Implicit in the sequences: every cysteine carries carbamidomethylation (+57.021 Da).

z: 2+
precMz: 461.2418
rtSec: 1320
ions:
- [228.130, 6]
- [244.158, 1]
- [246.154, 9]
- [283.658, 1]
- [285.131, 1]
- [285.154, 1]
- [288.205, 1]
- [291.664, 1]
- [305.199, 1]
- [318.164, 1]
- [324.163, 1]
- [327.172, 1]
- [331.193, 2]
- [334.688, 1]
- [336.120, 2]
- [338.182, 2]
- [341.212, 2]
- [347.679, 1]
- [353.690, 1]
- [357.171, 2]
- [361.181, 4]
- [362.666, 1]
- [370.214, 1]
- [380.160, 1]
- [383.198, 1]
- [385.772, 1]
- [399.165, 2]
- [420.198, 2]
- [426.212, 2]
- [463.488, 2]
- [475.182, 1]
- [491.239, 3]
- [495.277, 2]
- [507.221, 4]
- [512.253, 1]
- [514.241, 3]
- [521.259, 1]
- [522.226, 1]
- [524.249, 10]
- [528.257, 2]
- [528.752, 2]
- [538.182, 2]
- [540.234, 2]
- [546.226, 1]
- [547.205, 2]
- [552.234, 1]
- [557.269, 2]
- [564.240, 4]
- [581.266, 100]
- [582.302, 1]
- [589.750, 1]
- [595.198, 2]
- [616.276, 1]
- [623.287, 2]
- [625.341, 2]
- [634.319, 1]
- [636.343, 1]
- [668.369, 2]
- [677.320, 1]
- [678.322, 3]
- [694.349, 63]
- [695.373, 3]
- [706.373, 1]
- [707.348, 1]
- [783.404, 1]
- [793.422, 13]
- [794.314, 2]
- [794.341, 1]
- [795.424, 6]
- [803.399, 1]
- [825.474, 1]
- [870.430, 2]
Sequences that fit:
#1 GAVIGYDAR | 0.99
Molecular formula: C40H64N12O13
Precursor error: -2.7 ppm
Intensity explained: 70%
Bond coverage: 6 of 8
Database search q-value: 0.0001
Source protein: Xaa-pro aminopeptidase (CCNA_01593, A0A0H3C8H0)
Measured neutral mass: 920.469 Da
Ion assignments: {"228.130": "b3", "246.154": "y2", "336.120": "int(GYD)", "341.212": "b4", "347.679": "y6++", "361.181": "y3", "507.221": "y4-NH3", "524.249": "y4", "564.240": "y5-NH3", "581.266": "y5", "677.320": "y6-NH3", "694.349": "y6", "793.422": "y7"}

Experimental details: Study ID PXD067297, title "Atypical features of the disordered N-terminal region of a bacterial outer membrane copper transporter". Sample species: Caulobacter vibrioides NA1000. The proteins underwent trypsin digestion. Instrument for these spectra: timsTOF Pro.